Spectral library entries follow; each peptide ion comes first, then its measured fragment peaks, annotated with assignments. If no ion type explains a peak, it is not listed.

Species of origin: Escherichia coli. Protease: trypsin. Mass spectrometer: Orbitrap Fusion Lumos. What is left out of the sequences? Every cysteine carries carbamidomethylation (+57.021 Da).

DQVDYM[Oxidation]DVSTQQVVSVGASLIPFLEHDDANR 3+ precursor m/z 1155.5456
175.119	33	y1
216.098	44	a2
226.082	40	b2-H2O
227.066	84	b2-NH3
244.093	419	b2
263.070	44	M[Oxidation]D internal
343.161	73	b3
360.199	150	y3
362.137	44	M[Oxidation]DV internal
426.133	79	DYM[Oxidation] internal
445.204	32	STQQ internal
458.188	86	b4
475.226	129	y4
541.160	82	DYM[Oxidation]D internal
590.253	54	y5
607.283	175	y10²⁺
621.251	38	b5
727.312	138	y6
856.353	84	y7
969.437	81	y8
982.380	75	b8
1116.508	40	y9
1196.536	57	y10-NH3
1213.558	999	y10
1326.643	153	y11
1439.724	55	y12
1526.759	84	y13
1597.797	43	y14
1654.819	204	y15
1753.886	46	y16
1840.916	83	y17
1841.918	107	y17 isotope
1939.987	58	y18
Estimated probability: 0.99